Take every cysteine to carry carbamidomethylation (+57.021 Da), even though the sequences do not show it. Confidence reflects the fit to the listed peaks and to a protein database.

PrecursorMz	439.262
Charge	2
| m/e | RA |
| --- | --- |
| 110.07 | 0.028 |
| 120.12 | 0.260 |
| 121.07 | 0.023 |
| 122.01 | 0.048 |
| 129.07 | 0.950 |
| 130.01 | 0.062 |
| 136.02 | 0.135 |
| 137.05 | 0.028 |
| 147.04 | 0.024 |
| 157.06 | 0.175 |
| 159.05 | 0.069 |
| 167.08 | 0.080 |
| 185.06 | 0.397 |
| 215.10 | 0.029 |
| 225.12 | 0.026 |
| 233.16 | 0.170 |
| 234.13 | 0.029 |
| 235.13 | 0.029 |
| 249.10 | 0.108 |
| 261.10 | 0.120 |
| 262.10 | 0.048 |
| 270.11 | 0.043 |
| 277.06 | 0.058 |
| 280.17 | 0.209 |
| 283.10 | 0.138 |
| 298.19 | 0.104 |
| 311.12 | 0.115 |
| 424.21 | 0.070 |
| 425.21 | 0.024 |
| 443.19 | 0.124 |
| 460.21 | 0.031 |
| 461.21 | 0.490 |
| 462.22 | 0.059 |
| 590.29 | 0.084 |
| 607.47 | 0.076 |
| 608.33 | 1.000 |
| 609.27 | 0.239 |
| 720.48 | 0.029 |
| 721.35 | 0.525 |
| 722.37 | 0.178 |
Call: GVIFYLR(+10.01) - 99%
Mods: a heavy SILAC label on R7; Calculated mass: 876.5097 Da; Explained intensity: 78%; Bond coverage: 5 of 6; Source protein: Apoptosis-inducing factor 1, mitochondrial (AIFM1, O95831); Protein positions: 563-569; Organism: Homo sapiens; Precursor neutral mass: 876.509 Da; Order not shown by the fragments: G1-V2
Assignments:
immonium F: 120.12
a(2): 129.07
immonium Y: 136.02
b(2): 157.06
y(1)-H2O: 167.08
y(1): 185.06
b(3): 270.11
y(2)-H2O: 280.17
y(2): 298.19
y(3)-H2O: 443.19
y(3): 461.21
y(3) isotope: 462.22
y(4)-H2O: 590.29
y(4): 608.33
y(4) isotope: 609.27
y(5): 721.35
y(5) isotope: 722.37

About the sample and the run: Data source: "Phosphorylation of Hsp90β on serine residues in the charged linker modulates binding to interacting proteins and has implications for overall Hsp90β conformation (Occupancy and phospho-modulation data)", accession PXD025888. The sample analysed here came from Homo sapiens. The instrument was Orbitrap Fusion. The fragment scans are low resolution (about ±0.5 m/z).